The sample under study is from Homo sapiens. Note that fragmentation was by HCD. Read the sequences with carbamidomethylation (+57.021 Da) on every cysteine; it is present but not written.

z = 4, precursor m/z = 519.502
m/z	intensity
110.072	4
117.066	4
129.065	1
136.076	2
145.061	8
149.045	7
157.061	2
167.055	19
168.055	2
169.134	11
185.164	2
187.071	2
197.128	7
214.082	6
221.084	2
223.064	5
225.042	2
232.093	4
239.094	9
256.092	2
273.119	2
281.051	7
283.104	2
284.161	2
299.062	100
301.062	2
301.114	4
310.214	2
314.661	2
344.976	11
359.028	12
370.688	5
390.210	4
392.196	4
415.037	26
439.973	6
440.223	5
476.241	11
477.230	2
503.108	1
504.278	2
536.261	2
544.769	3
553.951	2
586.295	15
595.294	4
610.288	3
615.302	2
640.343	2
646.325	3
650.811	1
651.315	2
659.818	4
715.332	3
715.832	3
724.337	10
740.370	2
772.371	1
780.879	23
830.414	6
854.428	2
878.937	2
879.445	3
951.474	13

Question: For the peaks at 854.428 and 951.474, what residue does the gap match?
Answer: Delta = 97.046; match: proline (P) (residue mass 97.053).

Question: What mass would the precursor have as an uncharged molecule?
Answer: Evaluating 4 × (m/z − 1.00728) gives 2073.979 Da.

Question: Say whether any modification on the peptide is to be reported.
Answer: None to report.

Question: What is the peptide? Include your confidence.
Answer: SGSSPVLEETHPAHQQGASR, probability 0.99

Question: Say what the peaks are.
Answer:
y14++	780.879
y16+++	586.295
y9	951.474
y9++	476.241
y13++	724.337
b2	145.061
y15++	830.414
b3-H2O	214.082
y12++	659.818
b4-H2O	301.114
y11++	595.294
b3	232.093
y7++	392.196
immonium H	110.072
a2	117.066
y4	390.210
y6	646.325
y10++	544.769
b14++ isotope	715.832
y16++ isotope	879.445
b14++	715.332
y6-H2O++	314.661
b14+++	477.230
y17+++	615.302
y16++	878.937
int(SPV)	284.161
y10-NH3++	536.261
y8	854.428
int(PVL)	310.214
y12-H2O++ isotope	651.315
y12-H2O++	650.811
y14-NH3++	772.371